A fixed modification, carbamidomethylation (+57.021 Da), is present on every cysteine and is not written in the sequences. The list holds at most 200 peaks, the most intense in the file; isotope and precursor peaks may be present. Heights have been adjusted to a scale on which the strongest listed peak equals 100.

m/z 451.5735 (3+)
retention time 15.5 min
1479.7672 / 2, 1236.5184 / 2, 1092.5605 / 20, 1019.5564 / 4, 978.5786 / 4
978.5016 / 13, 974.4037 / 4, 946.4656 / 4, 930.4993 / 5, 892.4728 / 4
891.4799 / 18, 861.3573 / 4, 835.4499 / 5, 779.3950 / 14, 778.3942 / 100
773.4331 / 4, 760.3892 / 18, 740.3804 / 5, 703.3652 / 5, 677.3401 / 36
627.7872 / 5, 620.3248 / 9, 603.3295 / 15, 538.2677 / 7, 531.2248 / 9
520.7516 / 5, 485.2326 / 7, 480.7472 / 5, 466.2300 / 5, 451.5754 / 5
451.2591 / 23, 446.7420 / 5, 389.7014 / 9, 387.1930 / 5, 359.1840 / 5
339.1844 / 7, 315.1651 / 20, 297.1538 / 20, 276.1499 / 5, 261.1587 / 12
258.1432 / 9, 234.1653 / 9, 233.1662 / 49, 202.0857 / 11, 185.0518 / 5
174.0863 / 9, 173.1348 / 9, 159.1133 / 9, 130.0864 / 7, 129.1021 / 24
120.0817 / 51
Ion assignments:
120.0817: Imm-F
129.1021: y(1)-H2O
130.0864: y(1)-NH3
233.1662: a(2)
258.1432: y(2)-H2O
261.1587: b(2)
276.1499: y(2)
297.1538: int(INS-H2O)
315.1651: int(INS)
387.1930: y(3)-H2O
389.7014: y(7)(2+)
451.5754: precursor(3+)
480.7472: y(9)-H2O(2+)
538.2677: y(10)-NH3(2+)
603.3295: y(11)(2+)
620.3248: y(5)
677.3401: y(6)
760.3892: y(7)-H2O
778.3942: y(7)
779.3950: y(7)+i
891.4799: y(8)
930.4993: b(9)-H2O
978.5016: y(9)
1092.5605: y(10)
Assignment: FINSITGSKEEK (high)
Molecular formula: C59H97N15O21; Monoisotopic mass: 1351.6983 Da; Error: +0.2 ppm; Backbone bonds with an ion: 8 of 11; Residues the ladder does not order: S8-E10, E11-K12

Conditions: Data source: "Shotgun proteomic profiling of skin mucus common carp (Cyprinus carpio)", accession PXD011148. The sample was sourced from Cyprinus carpio. Recorded for this sample: material: skin mucus; treatment: Ichthyophthirius multifiliis exposure by cohabitation; time: 9 days post-exposure; group: exposed 9 days. enzyme=trypsin. Mass spectrometer used: TripleTOF 5600.